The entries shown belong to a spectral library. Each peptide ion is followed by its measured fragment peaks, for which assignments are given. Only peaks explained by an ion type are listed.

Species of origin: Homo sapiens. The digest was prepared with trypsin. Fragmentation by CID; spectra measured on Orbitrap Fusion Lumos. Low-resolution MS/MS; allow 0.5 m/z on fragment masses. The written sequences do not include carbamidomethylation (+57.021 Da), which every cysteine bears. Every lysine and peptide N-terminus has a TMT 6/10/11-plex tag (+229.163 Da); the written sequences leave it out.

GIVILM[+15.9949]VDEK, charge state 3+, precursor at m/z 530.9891
360.30 14 <y4²⁺>
363.35 12 <b5²⁺>
376.37 28 <y1>
377.30 1 <y1 M+1>
433.87 16 <y5²⁺>
436.89 100 <b6²⁺>
486.43 62 <b7²⁺>
490.43 17 <y6²⁺>
499.42 6 <b3>
505.39 26 <y2>
506.47 2 <y2 M+1>
543.98 8 <b8²⁺>
602.47 10 <y3-H2O>
603.45 2 <y3-H2O M+1>
608.35 12 <b9²⁺>
612.51 24 <b4>
613.48 2 <b4 M+1>
620.40 54 <y3>
621.42 3 <y3 M+1>
701.49 6 <y4-H2O>
719.46 19 <y4>
725.56 21 <b5>
726.57 3 <b5 M+1>
866.52 3 <y5>
872.71 27 <b6>
873.63 3 <b6 M+1>
971.72 3 <b7>
Confidence: almost certain

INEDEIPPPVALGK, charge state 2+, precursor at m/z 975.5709
315.30 2 <a1>
343.33 9 <b1>
376.33 3 <y1>
433.38 5 <y2>
457.32 2 <b2>
546.39 4 <y3>
586.34 3 <b3>
617.45 6 <y4>
701.38 18 <b4>
802.44 3 <a5>
813.62 8 <y6>
830.48 35 <b5>
831.47 3 <b5 M+1>
910.62 13 <y7>
911.61 4 <y7 M+1>
915.56 11 <a6>
943.58 90 <b6>
944.70 3 <b6 M+1>
966.76 4 <precursor-H2O²⁺>
1007.75 100 <y8>
1008.70 7 <y8 M+1>
1040.60 4 <b7>
1120.80 6 <y9>
1231.92 3 <y10-H2O>
1249.80 11 <y10>
1333.78 2 <b10>
1364.85 4 <y11>
1517.97 2 <b12>
1607.97 4 <y13>
Confidence: almost certain

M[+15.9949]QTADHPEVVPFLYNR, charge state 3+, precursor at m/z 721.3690
465.44 24 <b6²⁺>
617.40 24 <y10²⁺>
628.15 36 <b9²⁺>
694.45 42 <y5-H2O>
809.53 100 <y6>
810.53 63 <y6 M+1>
908.60 19 <y7>
929.49 37 <b6>
930.46 27 <b6 M+1>
1007.65 13 <y8>
1008.62 16 <b7-H2O>
1136.71 5 <y9>
1233.79 21 <y10>
Confidence: almost certain

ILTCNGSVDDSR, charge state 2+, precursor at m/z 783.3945
262.17 34 <y2>
315.29 5 <a1>
343.27 10 <b1>
377.25 13 <y3>
456.37 11 <b2>
557.45 8 <b3>
735.35 5 <y7>
774.67 33 <precursor-H2O²⁺>
831.57 6 <b5>
832.60 3 <b5 M+1>
849.48 4 <y8>
888.50 4 <b6>
975.57 6 <b7>
1009.46 7 <y9>
1074.65 7 <b8>
1110.54 18 <y10>
1189.69 35 <b9>
1190.65 6 <b9 M+1>
1223.58 31 <y11>
1286.64 3 <b10-H2O>
1287.70 4 <b10-NH3>
1304.77 100 <b10>
1391.74 4 <b11>
Confidence: almost certain

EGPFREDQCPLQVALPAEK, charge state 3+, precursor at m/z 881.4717
337.23 4 <y4²⁺>
359.26 2 <b1>
376.37 6 <y1>
505.42 4 <y2>
531.02 16 <b7²⁺>
576.43 3 <y3>
673.49 73 <y4>
674.55 28 <y4 M+1>
780.21 12 <b11²⁺>
786.58 12 <y5>
787.56 6 <y5 M+1>
843.87 13 <b12²⁺>
857.58 19 <y6>
858.67 8 <y6 M+1>
893.81 26 <b13²⁺>
928.97 25 <b14²⁺>
956.71 8 <y7>
957.66 4 <y7 M+1>
985.94 100 <b15²⁺>
1060.55 7 <b7>
1061.61 5 <b7 M+1>
1558.85 2 <b11>
1583.00 2 <y12>
Confidence: almost certain